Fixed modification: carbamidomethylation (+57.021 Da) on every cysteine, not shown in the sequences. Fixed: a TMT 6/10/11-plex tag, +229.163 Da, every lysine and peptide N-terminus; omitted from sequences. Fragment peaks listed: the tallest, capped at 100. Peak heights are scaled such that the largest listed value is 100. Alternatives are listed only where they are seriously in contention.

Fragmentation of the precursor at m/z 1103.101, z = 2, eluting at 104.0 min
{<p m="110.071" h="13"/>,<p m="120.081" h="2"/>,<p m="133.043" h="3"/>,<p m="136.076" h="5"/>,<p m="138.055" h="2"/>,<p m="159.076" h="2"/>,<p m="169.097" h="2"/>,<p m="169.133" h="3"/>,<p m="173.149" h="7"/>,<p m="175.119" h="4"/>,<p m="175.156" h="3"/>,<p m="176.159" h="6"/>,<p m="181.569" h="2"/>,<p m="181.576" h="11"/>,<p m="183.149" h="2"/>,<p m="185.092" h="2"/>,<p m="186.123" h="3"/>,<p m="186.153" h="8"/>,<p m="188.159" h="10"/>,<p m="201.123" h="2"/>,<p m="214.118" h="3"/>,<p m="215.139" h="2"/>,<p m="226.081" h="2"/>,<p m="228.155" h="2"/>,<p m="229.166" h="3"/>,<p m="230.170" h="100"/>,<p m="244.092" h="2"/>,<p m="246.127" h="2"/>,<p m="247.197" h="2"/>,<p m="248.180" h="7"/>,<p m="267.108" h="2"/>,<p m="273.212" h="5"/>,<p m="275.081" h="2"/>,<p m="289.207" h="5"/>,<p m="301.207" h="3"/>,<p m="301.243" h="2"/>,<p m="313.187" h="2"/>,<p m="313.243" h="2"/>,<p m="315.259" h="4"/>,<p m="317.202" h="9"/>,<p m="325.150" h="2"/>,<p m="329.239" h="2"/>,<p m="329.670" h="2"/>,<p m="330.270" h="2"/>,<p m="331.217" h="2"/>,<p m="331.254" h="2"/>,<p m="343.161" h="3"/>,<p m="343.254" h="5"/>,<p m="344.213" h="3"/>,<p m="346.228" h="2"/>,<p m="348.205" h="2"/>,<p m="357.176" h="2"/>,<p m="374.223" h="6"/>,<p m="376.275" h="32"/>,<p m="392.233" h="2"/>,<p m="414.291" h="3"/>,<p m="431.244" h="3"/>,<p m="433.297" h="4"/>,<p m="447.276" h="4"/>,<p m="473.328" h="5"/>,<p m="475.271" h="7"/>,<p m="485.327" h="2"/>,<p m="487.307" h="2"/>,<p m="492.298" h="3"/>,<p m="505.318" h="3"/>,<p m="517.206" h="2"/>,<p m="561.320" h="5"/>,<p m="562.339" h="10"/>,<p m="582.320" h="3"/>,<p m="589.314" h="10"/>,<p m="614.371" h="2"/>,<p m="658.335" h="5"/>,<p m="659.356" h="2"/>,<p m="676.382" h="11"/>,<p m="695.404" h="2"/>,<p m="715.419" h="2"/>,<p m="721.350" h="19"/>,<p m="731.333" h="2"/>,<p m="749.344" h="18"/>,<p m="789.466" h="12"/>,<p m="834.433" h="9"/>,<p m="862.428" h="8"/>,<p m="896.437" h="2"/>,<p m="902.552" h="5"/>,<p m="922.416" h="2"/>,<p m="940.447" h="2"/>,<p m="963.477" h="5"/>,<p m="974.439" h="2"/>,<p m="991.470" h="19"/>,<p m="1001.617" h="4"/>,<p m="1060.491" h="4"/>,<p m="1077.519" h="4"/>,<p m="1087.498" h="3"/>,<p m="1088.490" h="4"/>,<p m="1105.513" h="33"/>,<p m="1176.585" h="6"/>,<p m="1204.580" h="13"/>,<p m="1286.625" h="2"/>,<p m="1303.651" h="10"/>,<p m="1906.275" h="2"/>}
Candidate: SGTNCLENVVILNGEK, probability 99%
Monoisotopic mass: 2204.1877 Da
Explained intensity: 67%
Cleavages seen: 15 of 15
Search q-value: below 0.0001
Source protein: Brefeldin A-inhibited guanine nucleotide-exchange protein 1 (Arfgef1, G3X9K3)
Protein positions: 1496-1511
Species: Mus musculus
Matched peaks:
mz,ion
133.043,Imm-C(cam)
230.170,whole tag
289.207,a1
313.187,internal-NVV
317.202,b1
325.150,internal-ENV-H2O
343.161,internal-ENV
346.228,a2
357.176,internal-LEN
374.223,b2
376.275,y1
447.276,a3
475.271,b3
487.307,y2-H2O
505.318,y2
517.206,internal-NCLE
561.320,a4
562.339,y3
589.314,b4
659.356,y4-NH3
676.382,y4
721.350,a5
731.333,b5-H2O
749.344,b5
789.466,y5
834.433,a6
862.428,b6
902.552,y6
963.477,a7
974.439,b7-NH3
991.470,b7
1001.617,y7
1077.519,a8
1087.498,b8-H2O
1088.490,b8-NH3
1105.513,b8
1176.585,a9
1204.580,b9
1286.625,b10-NH3
1303.651,b10

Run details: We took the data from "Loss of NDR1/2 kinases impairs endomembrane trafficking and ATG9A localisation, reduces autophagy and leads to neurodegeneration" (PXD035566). The sample was taken from Mus musculus. Experimental condition: strain: C57BL/6J background; material: hippocampus; time: postnatal day 20; extract: total proteome (phospho-enrichment flow-through), high-pH reversed-phase fraction; tmt mix: 5 control and 5 Ndr1/2 double knockout hippocampi; fraction: high-pH fraction 4. Digestion protease: trypsin. The spectra come from Orbitrap Eclipse, and fragmentation was by HCD.